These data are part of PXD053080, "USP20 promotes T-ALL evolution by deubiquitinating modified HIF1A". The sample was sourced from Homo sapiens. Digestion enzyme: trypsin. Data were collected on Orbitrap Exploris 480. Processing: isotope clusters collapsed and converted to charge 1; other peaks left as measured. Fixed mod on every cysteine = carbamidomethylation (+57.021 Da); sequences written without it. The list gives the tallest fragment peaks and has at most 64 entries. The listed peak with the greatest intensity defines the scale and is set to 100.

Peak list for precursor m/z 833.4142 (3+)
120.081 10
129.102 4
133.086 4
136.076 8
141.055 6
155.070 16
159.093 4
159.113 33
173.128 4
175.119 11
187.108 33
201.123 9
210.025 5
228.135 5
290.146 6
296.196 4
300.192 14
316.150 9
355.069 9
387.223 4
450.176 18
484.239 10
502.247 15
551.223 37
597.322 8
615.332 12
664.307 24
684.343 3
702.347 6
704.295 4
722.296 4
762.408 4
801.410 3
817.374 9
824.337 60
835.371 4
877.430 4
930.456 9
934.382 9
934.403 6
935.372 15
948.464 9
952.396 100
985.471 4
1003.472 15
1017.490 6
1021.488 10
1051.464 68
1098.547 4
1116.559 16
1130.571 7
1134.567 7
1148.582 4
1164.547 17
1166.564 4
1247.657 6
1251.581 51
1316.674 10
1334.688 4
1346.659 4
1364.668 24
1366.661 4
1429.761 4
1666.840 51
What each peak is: 120.08 immonium F | 159.11 a2 | 173.13 internal IS-CO | 175.12 y1 | 187.11 b2 | 201.12 internal IS | 228.14 internal VQ | 290.15 y2 | 300.19 b3 | 316.15 internal ISD | 387.22 b4 | 450.18 y3 | 484.24 b5-H2O | 502.25 b5 | 551.22 y4 | 597.32 b6-H2O | 615.33 b6 | 664.31 y5 | 762.41 b7 | 824.34 y6 | 877.43 b8 | 934.38 y7-H2O | 935.37 y7-NH3 | 952.40 y7 | 1003.47 b10-H2O | 1021.49 b10 | 1051.46 y8 | 1116.56 b11-H2O | 1134.57 b11 | 1164.55 y9 | 1247.66 b12 | 1251.58 y10 | 1316.67 b13-H2O | 1334.69 b13 | 1346.66 y11-H2O | 1364.67 y11 | 1429.76 b14-H2O
Match: SVISDIFDGSILSLVQCLTCDR
Probability correct: 99%
Modified residues: only the fixed ones | Calculated mass: 2497.2193 Da | Matched intensity: 78% | Source protein: Ubiquitin carboxyl-terminal hydrolase 20 (USP20, Q9Y2K6) | Residues: 443-464 | Protein's organism: Homo sapiens | Stretches of unproven order: S1-V2, G9-S10